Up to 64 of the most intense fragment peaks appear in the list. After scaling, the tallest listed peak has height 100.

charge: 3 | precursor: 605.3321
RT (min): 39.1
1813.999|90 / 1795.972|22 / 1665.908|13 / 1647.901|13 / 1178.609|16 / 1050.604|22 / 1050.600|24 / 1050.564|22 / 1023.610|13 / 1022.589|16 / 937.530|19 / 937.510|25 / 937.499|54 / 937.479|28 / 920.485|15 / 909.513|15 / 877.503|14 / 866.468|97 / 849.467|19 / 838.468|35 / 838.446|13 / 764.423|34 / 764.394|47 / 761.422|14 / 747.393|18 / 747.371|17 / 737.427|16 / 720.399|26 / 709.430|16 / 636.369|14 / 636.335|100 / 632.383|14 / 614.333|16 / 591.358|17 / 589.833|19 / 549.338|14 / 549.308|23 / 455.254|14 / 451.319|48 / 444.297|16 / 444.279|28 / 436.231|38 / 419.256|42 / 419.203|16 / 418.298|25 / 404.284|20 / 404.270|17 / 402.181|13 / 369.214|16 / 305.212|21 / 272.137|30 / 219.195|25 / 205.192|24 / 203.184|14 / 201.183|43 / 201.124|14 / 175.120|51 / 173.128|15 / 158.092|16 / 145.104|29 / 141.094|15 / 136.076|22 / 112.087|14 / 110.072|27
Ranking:
1. [iTRAQ8plex]-RFEEALQSIFNR - 0.99
Modifications: an iTRAQ 8-plex tag on the N-terminus | Theoretical neutral mass: 1812.9789 Da | Mass error: -2.5 ppm | Matched intensity: 51% | Bonds covered: 8 of 11 | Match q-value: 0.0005 | From protein: Unconventional myosin-Id (MYO1E, A0ABI7Y7B4) | Position in protein: 827-838 | Species: Felis catus | Measured neutral mass: 1812.974 Da
Identified fragments:
112.087 → immonium R-NH3
158.092 → y1-NH3
175.120 → y1
272.137 → y2-NH3
305.212 → cleaved tag
369.214 → b3^2+
419.203 → y3-NH3
436.231 → y3
549.308 → y4
589.833 → b7^2+
591.358 → b2-NH3
636.335 → y5
709.430 → a3
720.399 → b3-NH3
737.427 → b3
747.371 → y6-NH3
764.394 → y6
838.468 → a4
866.468 → b4
877.503 → y7
909.513 → a5
920.485 → b5-NH3
937.499 → b5
1022.589 → a6
1050.600 → b6
1813.999 → p

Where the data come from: This one is from Felis catus. The sample: time: 7 days post-infection. Digestion was done with trypsin. Instrument of acquisition: TripleTOF 5600.